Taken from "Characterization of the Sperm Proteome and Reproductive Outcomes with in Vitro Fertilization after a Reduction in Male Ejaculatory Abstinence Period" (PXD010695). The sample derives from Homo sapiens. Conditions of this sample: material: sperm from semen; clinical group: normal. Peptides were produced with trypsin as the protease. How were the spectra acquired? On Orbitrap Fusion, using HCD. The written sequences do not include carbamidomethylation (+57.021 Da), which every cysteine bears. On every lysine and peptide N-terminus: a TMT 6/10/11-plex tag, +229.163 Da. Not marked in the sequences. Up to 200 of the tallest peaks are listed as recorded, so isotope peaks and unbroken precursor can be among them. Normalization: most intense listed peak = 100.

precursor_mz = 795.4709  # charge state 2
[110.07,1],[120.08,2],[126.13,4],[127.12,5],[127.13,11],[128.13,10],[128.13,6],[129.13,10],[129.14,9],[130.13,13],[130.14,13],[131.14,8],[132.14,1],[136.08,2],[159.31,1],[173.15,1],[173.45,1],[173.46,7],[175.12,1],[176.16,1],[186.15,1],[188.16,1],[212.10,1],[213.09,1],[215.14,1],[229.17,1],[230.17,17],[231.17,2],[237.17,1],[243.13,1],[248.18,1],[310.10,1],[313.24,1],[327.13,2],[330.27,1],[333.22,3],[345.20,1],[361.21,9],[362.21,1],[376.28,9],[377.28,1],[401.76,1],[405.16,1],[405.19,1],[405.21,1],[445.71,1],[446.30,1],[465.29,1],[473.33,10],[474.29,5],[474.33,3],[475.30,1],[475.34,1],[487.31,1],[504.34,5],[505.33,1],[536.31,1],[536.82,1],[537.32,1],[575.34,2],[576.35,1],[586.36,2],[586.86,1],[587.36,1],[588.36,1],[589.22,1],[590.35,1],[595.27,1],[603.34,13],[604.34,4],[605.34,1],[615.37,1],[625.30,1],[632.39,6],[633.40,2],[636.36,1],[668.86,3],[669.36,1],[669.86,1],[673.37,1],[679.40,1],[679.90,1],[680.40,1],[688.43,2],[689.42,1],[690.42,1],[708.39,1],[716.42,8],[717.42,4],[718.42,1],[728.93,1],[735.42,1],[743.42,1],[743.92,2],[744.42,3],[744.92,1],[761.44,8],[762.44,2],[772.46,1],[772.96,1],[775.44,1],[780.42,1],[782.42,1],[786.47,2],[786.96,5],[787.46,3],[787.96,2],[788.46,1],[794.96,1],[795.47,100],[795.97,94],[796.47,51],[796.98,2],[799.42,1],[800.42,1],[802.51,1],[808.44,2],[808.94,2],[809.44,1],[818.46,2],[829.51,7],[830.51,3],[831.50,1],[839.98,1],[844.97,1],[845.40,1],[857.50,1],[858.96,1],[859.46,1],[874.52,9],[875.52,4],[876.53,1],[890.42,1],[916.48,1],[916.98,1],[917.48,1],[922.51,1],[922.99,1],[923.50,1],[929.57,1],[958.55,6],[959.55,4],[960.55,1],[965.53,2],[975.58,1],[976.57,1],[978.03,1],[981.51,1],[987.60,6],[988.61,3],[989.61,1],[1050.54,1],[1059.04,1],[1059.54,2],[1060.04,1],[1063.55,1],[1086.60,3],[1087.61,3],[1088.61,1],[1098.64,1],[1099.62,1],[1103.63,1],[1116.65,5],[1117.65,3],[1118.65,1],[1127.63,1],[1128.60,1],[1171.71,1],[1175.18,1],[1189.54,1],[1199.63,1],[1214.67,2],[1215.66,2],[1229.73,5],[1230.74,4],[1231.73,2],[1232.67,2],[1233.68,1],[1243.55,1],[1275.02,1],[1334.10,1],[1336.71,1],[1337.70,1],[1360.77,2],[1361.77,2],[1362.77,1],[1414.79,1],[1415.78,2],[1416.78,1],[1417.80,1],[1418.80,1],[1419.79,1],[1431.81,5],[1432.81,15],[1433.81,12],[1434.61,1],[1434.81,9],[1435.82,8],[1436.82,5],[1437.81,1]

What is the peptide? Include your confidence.
MLEILEQQK (99%)

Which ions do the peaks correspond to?
126.13 (reporter), 127.12 (reporter), 127.13 (reporter), 128.13 (reporter), 128.13 (reporter), 129.13 (reporter), 129.14 (reporter), 130.13 (reporter), 130.14 (reporter), 131.14 (reporter), 132.14 (reporter+i), 215.14 (int(LE-CO)), 230.17 (whole tag), 231.17 (whole tag+i), 243.13 (int(LE)), 333.22 (a1), 361.21 (b1), 362.21 (b1+i), 376.28 (y1), 377.28 (y1+i), 446.30 (a2), 474.29 (b2), 475.30 (b2+i), 487.31 (y2-NH3), 504.34 (y2), 575.34 (a3), 576.35 (a3+i), 603.34 (b3), 604.34 (b3+i), 605.34 (b3+2i), 615.37 (y8(2+)), 632.39 (y3), 633.40 (y3+i), 688.43 (a4), 689.42 (a4+i), 690.42 (a4+2i), 716.42 (b4), 717.42 (b4+i), 743.42 (y4-H2O), 761.44 (y4), 762.44 (y4+i), 786.47 (precursor-H2O(2+)), 786.96 (precursor-NH3(2+)), 787.46 (precursor-NH3(2+)+i), 787.96 (precursor-NH3(2+)+2i), 788.46 (precursor-NH3(2+)+3i), 795.47 (precursor(2+)), 795.97 (precursor(2+)+i), 796.47 (precursor(2+)+2i), 796.98 (precursor(2+)+3i), 829.51 (b5), 830.51 (b5+i), 857.50 (y5-NH3), 874.52 (y5), 875.52 (y5+i), 876.53 (y5+2i), 958.55 (b6), 959.55 (b6+i), 960.55 (b6+2i), 987.60 (y6), 988.61 (y6+i), 989.61 (y6+2i), 1086.60 (b7), 1087.61 (b7+i), 1088.61 (b7+2i), 1098.64 (y7-H2O), 1099.62 (y7-NH3), 1116.65 (y7), 1117.65 (y7+i), 1118.65 (y7+2i), 1214.67 (b8), 1215.66 (b8+i), 1229.73 (y8), 1230.74 (y8+i)

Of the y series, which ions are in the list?
y1, y2, y3, y4, y5, y6, y7 and y8.

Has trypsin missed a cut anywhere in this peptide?
There are none.